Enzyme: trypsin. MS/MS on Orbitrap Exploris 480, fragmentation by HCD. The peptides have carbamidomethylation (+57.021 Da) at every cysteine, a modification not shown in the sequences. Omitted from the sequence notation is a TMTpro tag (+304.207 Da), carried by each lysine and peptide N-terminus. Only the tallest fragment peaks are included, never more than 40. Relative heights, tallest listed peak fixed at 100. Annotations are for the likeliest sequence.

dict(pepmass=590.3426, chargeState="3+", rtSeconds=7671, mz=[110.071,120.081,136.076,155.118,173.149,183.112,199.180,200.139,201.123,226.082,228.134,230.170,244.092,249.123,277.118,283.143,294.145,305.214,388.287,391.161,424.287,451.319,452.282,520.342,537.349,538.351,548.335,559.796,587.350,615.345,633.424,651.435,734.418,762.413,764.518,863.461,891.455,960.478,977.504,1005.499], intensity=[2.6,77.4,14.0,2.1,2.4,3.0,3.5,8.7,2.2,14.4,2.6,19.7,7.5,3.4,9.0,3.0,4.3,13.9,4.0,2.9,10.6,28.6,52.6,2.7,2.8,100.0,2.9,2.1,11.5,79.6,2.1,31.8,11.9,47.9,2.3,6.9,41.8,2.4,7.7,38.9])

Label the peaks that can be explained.
538.351 → y2
615.345 → b2
120.081 → F immonium
452.282 → b1
762.413 → b3
891.455 → b4
1005.499 → b5
651.435 → y3
451.319 → y1
226.082 → int EN-H2O
136.076 → Y immonium
305.214 → whole tag
734.418 → a3
587.350 → a2
424.287 → a1
277.118 → int FE
200.139 → int NL-CO
977.504 → a5
244.092 → int EN
863.461 → a4
249.123 → int FE-CO
183.112 → int LS-H2O
391.161 → int FEN
520.342 → y2-H2O
228.134 → int NL
764.518 → y4
201.123 → int LS
633.424 → y3-H2O

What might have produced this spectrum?
FYFENLLSK
Estimated confidence: confident, 99%